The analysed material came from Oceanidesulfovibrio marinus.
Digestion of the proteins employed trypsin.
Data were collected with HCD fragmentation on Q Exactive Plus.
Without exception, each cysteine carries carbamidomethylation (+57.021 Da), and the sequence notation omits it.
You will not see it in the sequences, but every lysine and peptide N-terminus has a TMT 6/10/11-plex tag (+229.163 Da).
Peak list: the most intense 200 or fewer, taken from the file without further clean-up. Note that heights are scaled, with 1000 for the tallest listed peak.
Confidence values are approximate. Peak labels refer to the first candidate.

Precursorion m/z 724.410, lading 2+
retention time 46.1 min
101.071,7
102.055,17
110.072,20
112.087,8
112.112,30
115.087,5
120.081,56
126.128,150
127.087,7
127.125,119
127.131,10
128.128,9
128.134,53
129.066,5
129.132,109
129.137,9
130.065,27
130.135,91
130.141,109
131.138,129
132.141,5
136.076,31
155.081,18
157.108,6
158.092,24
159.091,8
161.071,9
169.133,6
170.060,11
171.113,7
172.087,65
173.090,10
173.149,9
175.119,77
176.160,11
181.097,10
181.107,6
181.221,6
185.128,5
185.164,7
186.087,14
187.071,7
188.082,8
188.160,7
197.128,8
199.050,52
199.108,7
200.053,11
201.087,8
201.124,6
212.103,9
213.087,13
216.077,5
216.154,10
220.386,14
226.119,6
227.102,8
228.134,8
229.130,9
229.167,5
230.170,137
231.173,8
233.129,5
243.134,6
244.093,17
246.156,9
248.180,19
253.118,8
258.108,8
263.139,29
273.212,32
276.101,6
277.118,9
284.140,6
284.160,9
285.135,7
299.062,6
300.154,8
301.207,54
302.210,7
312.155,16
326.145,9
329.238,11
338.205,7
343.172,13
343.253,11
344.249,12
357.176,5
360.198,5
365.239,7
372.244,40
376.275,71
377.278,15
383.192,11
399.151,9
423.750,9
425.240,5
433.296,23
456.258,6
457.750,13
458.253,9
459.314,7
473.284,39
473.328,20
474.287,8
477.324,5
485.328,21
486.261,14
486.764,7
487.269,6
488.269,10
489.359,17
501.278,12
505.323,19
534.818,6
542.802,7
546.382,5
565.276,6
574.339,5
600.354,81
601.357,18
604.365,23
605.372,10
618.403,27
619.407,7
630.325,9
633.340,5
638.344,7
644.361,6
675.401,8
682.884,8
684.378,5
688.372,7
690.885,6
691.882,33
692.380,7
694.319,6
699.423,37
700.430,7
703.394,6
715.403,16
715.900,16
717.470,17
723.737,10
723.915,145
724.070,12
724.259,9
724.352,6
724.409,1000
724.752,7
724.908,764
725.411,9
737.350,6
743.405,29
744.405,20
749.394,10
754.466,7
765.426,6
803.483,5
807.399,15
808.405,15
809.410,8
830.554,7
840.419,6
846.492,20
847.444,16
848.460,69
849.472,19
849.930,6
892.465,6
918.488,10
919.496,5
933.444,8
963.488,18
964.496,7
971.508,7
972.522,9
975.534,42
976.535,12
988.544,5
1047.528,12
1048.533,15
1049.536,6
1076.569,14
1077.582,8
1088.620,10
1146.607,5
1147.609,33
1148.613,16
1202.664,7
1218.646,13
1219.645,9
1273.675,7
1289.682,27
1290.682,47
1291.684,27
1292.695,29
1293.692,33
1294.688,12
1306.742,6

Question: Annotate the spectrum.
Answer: 175.119 -> y1 +R; 246.156 -> y2 +A; 360.198 -> y3 +N; 473.284 -> y4 +L; 749.394 -> y6 +FE; 848.460 -> y7 +V; 963.488 -> y8 +D; 1076.569 -> y9 +L; 1147.609 -> y10 +A; 301.207 -> b1 +A; 372.244 -> b2 +A; 485.328 -> b3 +L; 600.354 -> b4 +D; 699.423 -> b5 +V; 846.492 -> b6 +F; 975.534 -> b7 +E; 1088.620 -> b8 +L; 1202.664 -> b9 +N; 157.108 -> y1-18; 158.092 -> y1-17; 229.130 -> y2-17; 343.172 -> y3-17; 456.258 -> y4-17; 273.212 -> a1; 344.249 -> a2; 715.403 -> prec-18^2; 724.409 -> prec^2; 300.154 -> internal-ALD; 357.176 -> internal-ELN; 102.055 -> imm(E); 112.087 -> imm(R-17); 120.081 -> imm(F); 230.170 -> tag ion; 126.128 -> reporter; 127.125 -> reporter; 127.131 -> reporter; 128.128 -> reporter; 128.134 -> reporter; 129.132 -> reporter; 129.137 -> reporter; 130.135 -> reporter; 130.141 -> reporter; 131.138 -> reporter; 132.141 -> reporter M+1; 231.173 -> tag ion M+1; 302.210 -> b1 M+1; 474.287 -> y4 M+1; 601.357 -> b4 M+1; 700.430 -> b5 M+1; 715.900 -> prec-18^2 M+1; 724.908 -> prec^2 M+1; 725.411 -> prec^2 M+2; 964.496 -> y8 M+1; 976.535 -> b7 M+1; 1077.582 -> y9 M+1; 1148.613 -> y10 M+1

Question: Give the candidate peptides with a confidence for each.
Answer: AALDVFELNAR (prob. 99%)

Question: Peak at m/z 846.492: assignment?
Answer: Ion: b6. m/z: 846.492. Corresponds to the first 6 residues (AALDVF), charge 1+.

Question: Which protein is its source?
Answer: histidine kinase (E8L03_01610, A0ABX6ND74), residues 1190 to 1200; it is shared, with other genes numbering 1.

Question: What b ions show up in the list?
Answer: b1, b2, b3, b4, b5, b6, b7, b8 and b9.